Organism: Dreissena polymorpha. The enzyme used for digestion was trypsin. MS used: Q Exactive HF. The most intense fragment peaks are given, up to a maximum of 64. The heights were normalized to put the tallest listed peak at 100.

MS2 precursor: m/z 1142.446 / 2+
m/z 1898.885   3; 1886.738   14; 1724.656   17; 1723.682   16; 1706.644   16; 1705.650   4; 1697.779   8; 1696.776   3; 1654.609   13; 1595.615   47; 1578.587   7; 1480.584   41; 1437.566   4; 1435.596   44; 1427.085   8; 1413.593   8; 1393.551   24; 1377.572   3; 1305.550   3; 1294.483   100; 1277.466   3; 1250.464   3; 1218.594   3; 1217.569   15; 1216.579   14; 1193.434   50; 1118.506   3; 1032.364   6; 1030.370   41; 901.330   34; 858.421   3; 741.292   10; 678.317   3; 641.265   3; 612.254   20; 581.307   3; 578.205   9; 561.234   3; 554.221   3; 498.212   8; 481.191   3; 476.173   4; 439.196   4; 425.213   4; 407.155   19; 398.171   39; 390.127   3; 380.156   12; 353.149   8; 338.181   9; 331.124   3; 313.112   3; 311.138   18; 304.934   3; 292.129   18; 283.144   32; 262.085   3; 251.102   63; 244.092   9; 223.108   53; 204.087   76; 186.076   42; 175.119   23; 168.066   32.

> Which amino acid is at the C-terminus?
R = arginine.

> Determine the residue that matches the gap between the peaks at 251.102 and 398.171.
Difference 147.069, in line with phenylalanine (F) (residue mass 147.068).

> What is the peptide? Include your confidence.
SYFYQDSVTYEC[Carbamidomethyl]ENC[Carbamidomethyl]YR
P(correct): 0.90

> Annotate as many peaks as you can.
y1+ at 175.119, a2+ at 223.108, int. QD at 244.092, b2+ at 251.102, int. YF-CO at 283.144, int. YQ at 292.129, int. YF at 311.138, int. QDS-H2O at 313.112, int. QDS at 331.124, y2+ at 338.181, b3+ at 398.171, int. YQD at 407.155, int. FYQ at 439.196, y3-NH3+ at 481.191, y3+ at 498.212, int. FYQD at 554.221, b4+ at 561.234, y4+ at 612.254, y5+ at 741.292, y6+ at 901.330, y7+ at 1030.370, y8+ at 1193.434, y9-NH3+ at 1277.466, y9+ at 1294.483, y10+ at 1393.551, y11+ at 1480.584, y12-NH3+ at 1578.587, y12+ at 1595.615, y13-H2O+ at 1705.650, y13-NH3+ at 1706.644, y13+ at 1723.682, y14+ at 1886.738